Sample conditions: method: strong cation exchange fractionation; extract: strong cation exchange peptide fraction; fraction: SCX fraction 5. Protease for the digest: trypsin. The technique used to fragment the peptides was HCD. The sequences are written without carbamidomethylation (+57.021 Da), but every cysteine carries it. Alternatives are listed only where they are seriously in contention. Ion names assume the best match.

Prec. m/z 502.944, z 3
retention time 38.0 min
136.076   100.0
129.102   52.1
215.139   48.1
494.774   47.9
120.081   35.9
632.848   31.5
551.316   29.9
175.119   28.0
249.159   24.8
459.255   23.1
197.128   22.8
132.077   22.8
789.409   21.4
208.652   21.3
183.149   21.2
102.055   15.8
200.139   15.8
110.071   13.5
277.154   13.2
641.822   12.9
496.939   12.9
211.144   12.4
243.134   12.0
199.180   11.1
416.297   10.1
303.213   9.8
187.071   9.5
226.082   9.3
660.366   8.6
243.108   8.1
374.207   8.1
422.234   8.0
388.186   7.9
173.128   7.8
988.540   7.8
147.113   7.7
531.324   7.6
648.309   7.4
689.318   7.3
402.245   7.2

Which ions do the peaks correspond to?
a1 102.055, Imm-Y 136.076, y1 175.119, y3-NH3++ 200.139, y3++ 208.652, a2 215.139, b2 243.134, int(LY-CO) 249.159, int(LY) 277.154, y2 303.213, b3-H2O 388.186, y3 416.297, y10+++ 422.234, y7++ 459.255, y8++ 494.774, p-H2O+++ 496.939, y4 531.324, y9++ 551.316, y10++ 632.848, y5 660.366, y6 789.409, y8 988.540

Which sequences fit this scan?
ELYLAKEEDLKR [confident]